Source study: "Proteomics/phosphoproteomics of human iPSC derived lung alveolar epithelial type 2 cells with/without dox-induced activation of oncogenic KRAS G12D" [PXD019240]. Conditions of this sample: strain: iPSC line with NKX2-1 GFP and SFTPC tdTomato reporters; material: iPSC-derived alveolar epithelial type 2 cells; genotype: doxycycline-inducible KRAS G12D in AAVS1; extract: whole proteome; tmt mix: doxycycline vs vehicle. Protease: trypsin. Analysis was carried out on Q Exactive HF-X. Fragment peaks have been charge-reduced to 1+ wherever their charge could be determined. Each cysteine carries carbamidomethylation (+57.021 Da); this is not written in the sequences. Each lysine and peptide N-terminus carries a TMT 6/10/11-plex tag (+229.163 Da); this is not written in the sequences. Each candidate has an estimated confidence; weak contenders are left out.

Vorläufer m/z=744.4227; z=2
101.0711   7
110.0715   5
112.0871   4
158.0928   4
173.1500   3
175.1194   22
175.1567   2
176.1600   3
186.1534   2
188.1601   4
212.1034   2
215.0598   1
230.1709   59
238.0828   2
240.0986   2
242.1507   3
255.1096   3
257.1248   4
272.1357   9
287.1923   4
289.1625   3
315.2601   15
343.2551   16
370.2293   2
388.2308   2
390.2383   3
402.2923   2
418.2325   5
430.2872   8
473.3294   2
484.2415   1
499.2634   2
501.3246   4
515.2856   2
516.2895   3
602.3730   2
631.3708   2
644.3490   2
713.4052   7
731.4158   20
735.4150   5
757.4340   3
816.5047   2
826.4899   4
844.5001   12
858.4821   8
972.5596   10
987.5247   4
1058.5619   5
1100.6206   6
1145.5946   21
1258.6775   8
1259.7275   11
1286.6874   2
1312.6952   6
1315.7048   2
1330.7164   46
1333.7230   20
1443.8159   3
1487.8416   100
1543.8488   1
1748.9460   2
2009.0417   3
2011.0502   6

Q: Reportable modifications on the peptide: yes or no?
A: No, nothing to report.

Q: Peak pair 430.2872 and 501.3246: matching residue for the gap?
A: The residue matching the gap of 71.0374 is alanine (A), residue mass 71.0371.

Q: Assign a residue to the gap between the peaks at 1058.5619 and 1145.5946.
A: The separation is 87.0327, consistent with serine (S) at residue mass 87.0320.

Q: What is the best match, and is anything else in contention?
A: LSAETLQQVNR (firm, 99%)

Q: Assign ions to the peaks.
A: y1+ (175.1194); y2+ (289.1625); y3+ (388.2308); y4+ (516.2895); y5+ (644.3490); y6+ (757.4340); y7+ (858.4821); y8+ (987.5247); y9+ (1058.5619); y10+ (1145.5946); b1+ (343.2551); b2+ (430.2872); b3+ (501.3246); b5+ (731.4158); b6+ (844.5001); b7+ (972.5596); b8+ (1100.6206); y1-NH3+ (158.0928); y2-NH3+ (272.1357); y4-NH3+ (499.2634); b5-H2O+ (713.4052); b6-H2O+ (826.4899); a1+ (315.2601); a2+ (402.2923); a3+ (473.3294); a6+ (816.5047); parent-H2O++ (735.4150); parent+ (1487.8416); immonium Q (101.0711); immonium R-NH3 (112.0871); cleaved tag (230.1709)

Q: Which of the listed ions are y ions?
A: y1, y2, y3, y4, y5, y6, y7, y8, y9 and y10.